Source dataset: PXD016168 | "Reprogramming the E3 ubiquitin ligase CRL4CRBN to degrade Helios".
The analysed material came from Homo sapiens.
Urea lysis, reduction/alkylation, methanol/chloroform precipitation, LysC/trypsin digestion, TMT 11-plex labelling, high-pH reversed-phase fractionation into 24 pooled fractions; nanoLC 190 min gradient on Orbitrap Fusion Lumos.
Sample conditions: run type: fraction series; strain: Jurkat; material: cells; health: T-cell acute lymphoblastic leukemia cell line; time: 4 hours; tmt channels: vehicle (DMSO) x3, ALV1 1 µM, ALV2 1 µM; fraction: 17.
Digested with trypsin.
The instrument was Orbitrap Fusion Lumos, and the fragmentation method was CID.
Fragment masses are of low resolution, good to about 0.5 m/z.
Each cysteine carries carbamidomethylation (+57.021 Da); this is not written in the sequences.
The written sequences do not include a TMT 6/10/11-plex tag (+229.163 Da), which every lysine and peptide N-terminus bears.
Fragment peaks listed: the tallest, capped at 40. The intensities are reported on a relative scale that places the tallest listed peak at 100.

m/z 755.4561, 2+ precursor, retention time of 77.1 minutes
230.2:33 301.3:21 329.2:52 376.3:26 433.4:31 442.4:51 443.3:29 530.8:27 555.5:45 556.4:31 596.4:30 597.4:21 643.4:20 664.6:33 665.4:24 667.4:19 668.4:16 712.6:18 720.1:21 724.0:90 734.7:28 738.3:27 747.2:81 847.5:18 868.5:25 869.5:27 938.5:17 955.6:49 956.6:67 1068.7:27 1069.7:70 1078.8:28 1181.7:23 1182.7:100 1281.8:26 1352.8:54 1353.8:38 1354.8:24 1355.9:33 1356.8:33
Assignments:
ion	m/z
y1 +K	376.3
y2 +G	433.4
y3 +Y	596.4
y4 +A	667.4
y6 +NS	868.5
y7 +S	955.6
y8 +I	1068.7
y9 +I	1181.7
b1 +V	329.2
b2 +I	442.4
b3 +I	555.5
y7-NH3	938.5
a1	301.3
Peptide: VIISNSAYGK
Estimated probability: 99%
Other contenders: nothing close
Modified residues: only the fixed ones
Calculated monoisotopic mass: 1508.8968 Da
Precursor error: +0.5 ppm
Explained intensity: 29%
Bonds covered: 8 of 9
Protein match: Putative GTP-binding protein 6 (GTPBP6, O43824)
Residues the ladder does not order: N5-S6